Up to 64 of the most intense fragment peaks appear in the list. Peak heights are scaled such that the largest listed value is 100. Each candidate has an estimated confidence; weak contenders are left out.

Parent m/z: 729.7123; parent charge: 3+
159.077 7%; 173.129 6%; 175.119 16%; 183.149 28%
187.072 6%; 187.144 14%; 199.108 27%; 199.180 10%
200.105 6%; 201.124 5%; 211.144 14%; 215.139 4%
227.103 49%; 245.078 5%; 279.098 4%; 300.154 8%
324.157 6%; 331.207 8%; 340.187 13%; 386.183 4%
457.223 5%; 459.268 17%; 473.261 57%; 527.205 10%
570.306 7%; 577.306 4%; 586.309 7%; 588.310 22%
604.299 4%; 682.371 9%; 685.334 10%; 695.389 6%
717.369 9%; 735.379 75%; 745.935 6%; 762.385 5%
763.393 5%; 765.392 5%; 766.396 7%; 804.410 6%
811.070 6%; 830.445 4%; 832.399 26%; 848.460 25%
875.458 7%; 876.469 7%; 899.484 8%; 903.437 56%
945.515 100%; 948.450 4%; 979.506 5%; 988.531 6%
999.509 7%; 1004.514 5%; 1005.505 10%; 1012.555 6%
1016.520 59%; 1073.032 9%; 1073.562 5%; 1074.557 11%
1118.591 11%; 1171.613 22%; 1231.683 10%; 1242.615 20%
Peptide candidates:
1. DALFTHFALPEPLFEQGVR (0.99)
Molecular formula: C103H151N25O28 | Calculated monoisotopic mass: 2186.1160 Da | Error: -0.4 ppm | Cleavages seen: 14 of 18 | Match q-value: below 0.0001 | Protein match: Acetate kinase (ackA, A1B9S8) | Observed mass: 2186.115 Da
Assigned peaks:
- 945.515: y8
- 735.379: y6
- 1016.520: b9
- 473.261: y8²⁺
- 903.437: b8
- 227.103: internal PE
- 183.149: internal LP-CO
- 199.108: internal PE-CO
- 832.399: b7
- 848.460: y7
- 1171.613: y10
- 588.310: y5
- 1242.615: b11
- 459.268: y4
- 175.119: y1
- 211.144: internal LP
- 340.187: internal LPE
- 1074.557: y9
- 685.334: b6
- 717.369: y6-H2O
- 300.154: b3
- 331.207: y3
- 586.309: y10²⁺
- 159.077: a2
- 324.157: internal PEP
- 187.072: b2
- 988.531: a9
- 457.223: internal THFA
- 386.183: internal FTH
- 830.445: y7-H2O
- 577.306: y10-H2O²⁺

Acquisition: Sample source (organism): Paracoccus denitrificans SD1. Sample conditions: material: cells. The protease here was trypsin. The mass spectrometer used was Orbitrap Exploris 480, with HCD as the fragmentation method.